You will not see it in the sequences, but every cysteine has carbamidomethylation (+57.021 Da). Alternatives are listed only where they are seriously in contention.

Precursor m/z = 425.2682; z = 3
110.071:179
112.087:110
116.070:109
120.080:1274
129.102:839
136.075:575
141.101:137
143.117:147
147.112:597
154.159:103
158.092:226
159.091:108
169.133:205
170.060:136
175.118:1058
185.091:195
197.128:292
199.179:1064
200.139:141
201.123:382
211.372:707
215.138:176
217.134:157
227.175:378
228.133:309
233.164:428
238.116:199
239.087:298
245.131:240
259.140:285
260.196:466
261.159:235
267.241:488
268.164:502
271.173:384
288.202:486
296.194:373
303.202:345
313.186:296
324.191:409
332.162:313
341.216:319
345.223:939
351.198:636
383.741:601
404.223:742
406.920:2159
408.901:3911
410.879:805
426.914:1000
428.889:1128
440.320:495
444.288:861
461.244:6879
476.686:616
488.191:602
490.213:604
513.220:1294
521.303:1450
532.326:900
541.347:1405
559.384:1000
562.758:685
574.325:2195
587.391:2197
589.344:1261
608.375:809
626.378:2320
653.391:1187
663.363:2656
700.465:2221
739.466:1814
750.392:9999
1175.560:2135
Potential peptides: {"KLVVFILGGATR": "99%"}
Modifications: none | Monoisotopic mass: 1272.7918 Da | Precursor mass error: -7.1 ppm | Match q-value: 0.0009 | Precursor neutral mass: 1272.783 Da | Residues whose order the peaks leave open: K1-V4, G9-T11
Fragment assignments:
112.087,imm(R-NH3)
120.080,imm(F)
158.092,y1-NH3
175.118,y1
228.133,int LGG
259.140,y2-NH3
341.216,int ILGG
404.223,y4
440.320,b4
461.244,y5
574.325,y6
587.391,b5
700.465,b6

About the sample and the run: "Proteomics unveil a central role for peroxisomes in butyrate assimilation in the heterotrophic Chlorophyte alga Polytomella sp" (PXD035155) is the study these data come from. The biological material was derived from Polytomella sp. SAG 198.80. Sample details: strain: SAG 198.80; material: cells; medium: HAP medium with acetate (1 gC/L); time: exponential growth phase. Protein digestion was performed with trypsin. Mass spectrometer used: Q Exactive HF.